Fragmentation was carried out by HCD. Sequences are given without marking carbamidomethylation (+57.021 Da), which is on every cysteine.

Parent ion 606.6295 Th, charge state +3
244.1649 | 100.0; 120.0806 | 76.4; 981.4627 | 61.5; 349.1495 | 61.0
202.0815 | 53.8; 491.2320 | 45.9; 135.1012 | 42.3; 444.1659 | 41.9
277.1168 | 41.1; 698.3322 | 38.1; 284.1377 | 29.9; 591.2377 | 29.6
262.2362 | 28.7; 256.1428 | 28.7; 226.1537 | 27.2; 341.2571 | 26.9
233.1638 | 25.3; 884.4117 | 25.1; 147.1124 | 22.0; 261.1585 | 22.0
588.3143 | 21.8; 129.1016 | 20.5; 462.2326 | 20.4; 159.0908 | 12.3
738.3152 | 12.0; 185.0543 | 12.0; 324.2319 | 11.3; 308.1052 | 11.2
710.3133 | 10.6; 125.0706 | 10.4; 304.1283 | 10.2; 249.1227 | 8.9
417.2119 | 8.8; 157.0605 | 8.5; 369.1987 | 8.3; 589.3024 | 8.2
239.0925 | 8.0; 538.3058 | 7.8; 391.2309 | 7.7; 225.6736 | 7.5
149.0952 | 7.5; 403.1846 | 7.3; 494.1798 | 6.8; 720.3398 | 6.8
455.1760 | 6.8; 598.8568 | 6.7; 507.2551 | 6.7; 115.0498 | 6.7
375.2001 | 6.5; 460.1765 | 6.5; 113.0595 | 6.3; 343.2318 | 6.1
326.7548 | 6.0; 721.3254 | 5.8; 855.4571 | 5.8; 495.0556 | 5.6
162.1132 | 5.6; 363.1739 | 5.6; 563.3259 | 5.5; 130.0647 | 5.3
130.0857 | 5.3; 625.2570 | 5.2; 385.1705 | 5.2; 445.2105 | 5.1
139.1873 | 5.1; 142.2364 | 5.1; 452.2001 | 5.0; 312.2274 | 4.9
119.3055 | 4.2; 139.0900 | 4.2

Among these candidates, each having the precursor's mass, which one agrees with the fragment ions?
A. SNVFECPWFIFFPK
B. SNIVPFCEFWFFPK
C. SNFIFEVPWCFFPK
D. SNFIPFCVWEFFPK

The peptide is SNFIFEVPWCFFPK (C). The b and y ions that match come to 5 for A, 5 for B, 11 for C and 7 for D.

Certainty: almost certain
What each peak is: 120.08 [F immonium], 129.10 [y1-H2O], 130.09 [y1-NH3], 147.11 [y1], 159.09 [W immonium], 185.05 [b2-NH3], 202.08 [b2], 226.15 [y2-H2O], 233.16 [internal-FI-CO], 244.16 [y2], 249.12 [internal-FE-CO], 256.14 [internal-PW-CO], 261.16 [internal-FI], 277.12 [internal-FE], 284.14 [internal-PW], 308.11 [internal-CF], 349.15 [b3], 375.20 [internal-NFI], 391.23 [y3], 444.17 [internal-PWC], 445.21 [b4-NH3], 455.18 [internal-CFF], 462.23 [b4], 491.23 [y7++], 538.31 [y4], 591.24 [internal-PWCF], 698.33 [y5], 720.34 [b6-H2O], 721.33 [b6-NH3], 884.41 [y6], 981.46 [y7]